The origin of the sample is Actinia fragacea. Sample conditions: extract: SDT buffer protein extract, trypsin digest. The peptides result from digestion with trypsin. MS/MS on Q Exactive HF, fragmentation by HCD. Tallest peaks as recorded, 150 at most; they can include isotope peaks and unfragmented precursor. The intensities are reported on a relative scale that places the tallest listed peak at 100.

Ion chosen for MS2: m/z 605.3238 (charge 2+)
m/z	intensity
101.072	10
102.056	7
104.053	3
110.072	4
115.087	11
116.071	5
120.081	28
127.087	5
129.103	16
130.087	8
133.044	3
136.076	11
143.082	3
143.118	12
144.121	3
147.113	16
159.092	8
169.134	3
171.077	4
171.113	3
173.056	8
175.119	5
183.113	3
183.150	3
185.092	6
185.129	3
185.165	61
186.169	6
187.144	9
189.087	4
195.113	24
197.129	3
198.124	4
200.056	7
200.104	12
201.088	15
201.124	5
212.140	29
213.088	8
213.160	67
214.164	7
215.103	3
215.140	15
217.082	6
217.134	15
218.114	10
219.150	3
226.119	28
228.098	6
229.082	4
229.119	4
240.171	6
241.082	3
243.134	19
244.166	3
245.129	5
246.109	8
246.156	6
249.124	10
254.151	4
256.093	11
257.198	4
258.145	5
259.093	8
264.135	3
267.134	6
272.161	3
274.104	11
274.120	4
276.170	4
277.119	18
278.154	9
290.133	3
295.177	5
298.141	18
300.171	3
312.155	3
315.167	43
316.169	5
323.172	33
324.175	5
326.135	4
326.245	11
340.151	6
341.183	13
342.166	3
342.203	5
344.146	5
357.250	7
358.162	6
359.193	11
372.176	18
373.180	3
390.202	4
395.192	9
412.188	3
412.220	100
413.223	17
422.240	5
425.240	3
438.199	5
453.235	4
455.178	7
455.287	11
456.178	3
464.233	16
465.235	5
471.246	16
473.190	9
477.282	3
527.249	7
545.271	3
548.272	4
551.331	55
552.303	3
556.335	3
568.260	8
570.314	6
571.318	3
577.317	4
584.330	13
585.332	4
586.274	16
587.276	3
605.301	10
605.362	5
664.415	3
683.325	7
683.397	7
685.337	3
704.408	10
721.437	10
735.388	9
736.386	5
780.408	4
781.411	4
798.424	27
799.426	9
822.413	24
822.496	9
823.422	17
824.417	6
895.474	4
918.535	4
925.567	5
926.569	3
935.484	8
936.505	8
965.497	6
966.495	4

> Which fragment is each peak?
218.114 = y2 | 315.167 = y3 | 412.220 = y4 | 527.249 = y5 | 213.160 = b2 | 326.245 = b3 | 455.287 = b4 | 584.330 = b5 | 683.397 = b6 | 798.424 = b7 | 895.474 = b8 | 200.104 = y2-H2O | 201.088 = y2-NH3 | 298.141 = y3-NH3 | 395.192 = y4-NH3 | 780.408 = b7-H2O | 185.165 = a2 | 556.335 = a5 | 312.155 = internal-VDP | 323.172 = internal-PPQ | 326.135 = internal-EVD-H2O | 340.151 = internal-EEV-H2O | 342.203 = internal-VIE | 344.146 = internal-EVD | 358.162 = internal-EEV | 372.176 = internal-IEE | 438.199 = internal-DPPQ | 471.246 = internal-VIEE | 473.190 = internal-EEVD | 101.072 = imm Q | 102.056 = imm E | 186.169 = a2 isotope | 214.164 = b2 isotope | 316.169 = y3 isotope | 324.175 = internal-PPQ isotope | 373.180 = internal-IEE isotope | 413.223 = y4 isotope | 585.332 = b5 isotope | 781.411 = b7-H2O isotope | 799.426 = b7 isotope

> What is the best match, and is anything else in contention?
IVIEEVDPPQA
Match confidence: very strong, 99%

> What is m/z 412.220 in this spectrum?
Peak m/z 412.220 -> y4: the last 4 residues (PPQA), charge 1+.

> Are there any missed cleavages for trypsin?
No, none.